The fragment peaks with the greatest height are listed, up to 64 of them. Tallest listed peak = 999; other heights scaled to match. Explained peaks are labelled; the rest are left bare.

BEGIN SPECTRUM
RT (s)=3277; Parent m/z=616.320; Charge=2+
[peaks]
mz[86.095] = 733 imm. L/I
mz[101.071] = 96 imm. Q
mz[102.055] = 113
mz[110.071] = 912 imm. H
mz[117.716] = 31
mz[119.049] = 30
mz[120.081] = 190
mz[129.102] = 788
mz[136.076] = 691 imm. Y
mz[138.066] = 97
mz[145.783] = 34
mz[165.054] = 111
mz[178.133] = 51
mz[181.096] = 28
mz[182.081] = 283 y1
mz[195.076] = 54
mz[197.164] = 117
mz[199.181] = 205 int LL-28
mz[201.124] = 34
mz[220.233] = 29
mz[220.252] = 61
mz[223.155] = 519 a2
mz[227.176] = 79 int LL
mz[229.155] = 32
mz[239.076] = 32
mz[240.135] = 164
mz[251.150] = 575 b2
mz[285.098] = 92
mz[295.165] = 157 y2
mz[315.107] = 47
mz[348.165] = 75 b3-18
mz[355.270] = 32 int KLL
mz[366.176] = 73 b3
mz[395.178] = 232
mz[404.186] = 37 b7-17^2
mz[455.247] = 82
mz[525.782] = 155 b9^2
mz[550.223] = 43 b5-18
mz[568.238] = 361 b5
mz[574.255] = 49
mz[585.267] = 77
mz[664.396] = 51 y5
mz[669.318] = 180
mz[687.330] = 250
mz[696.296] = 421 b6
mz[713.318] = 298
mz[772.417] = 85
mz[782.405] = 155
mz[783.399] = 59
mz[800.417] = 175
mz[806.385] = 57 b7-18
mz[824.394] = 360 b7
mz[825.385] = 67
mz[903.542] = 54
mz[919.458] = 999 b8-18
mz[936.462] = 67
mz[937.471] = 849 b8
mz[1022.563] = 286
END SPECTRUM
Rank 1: HLDSDQKLLY (99%)
Mods: none | Chemical formula: C55H86N14O18 | Matched intensity: 65% | Backbone bonds with an ion: 7 of 9 | Neutral mass: 1230.625 Da

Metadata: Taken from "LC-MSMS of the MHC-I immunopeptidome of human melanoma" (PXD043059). Sample from Homo sapiens. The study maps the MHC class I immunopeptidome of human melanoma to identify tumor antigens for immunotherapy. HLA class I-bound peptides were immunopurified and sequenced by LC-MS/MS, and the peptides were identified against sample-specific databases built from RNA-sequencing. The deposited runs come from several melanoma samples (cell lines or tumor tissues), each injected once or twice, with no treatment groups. Protease: none. The mass spectrometer used for acquisition was orbitrap.